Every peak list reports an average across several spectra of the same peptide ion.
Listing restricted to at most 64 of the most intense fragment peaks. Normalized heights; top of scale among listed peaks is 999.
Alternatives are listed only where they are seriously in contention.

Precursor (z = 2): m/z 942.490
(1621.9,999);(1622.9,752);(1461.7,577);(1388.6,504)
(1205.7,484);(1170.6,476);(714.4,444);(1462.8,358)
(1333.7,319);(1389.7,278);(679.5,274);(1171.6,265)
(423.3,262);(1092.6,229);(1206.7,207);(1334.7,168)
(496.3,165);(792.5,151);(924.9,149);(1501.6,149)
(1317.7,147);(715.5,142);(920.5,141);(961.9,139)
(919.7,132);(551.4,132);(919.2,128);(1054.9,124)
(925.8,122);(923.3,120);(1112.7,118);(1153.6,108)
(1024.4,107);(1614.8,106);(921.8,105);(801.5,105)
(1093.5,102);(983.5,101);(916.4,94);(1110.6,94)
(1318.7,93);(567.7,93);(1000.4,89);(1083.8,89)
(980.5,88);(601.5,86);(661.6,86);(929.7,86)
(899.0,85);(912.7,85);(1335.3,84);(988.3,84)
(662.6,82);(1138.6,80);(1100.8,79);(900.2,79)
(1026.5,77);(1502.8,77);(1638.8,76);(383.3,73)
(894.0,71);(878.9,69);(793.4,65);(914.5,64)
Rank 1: GLVLIAFSQYLQQC[Carbamidomethyl]PF (99%)
Calculated mass: 1882.9651 Da; Matched intensity: 70%; Bond coverage: 12 of 15; Protein: Albumin (ALB, P02769); Residues: 45-60; Species: Bos taurus; Order taken from the database: G1-V3, P15-F16
Assigned peaks: b4 = 383.3, y3 = 423.3, b5 = 496.3, y4 = 551.4, y5 = 679.5, b7 = 714.4, b7 isotope = 715.5, y6 = 792.5, y6 isotope = 793.4, b8 = 801.5, b9 = 929.7, b10 = 1092.6, b10 isotope = 1093.5, y9 = 1170.6, y9 isotope = 1171.6, b11 = 1205.7, b11 isotope = 1206.7, y10 = 1317.7, y10 isotope = 1318.7, b12 = 1333.7, b12 isotope = 1334.7, y11 = 1388.6, y11 isotope = 1389.7, b13 = 1461.7, b13 isotope = 1462.8, y12 = 1501.6, y13 = 1614.8, b14 = 1621.9, b14 isotope = 1622.9

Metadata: The origin of the sample is Bos taurus. MS2 fragmentation method: CID. Fragments were measured at unit resolution, so match them within 0.5 m/z.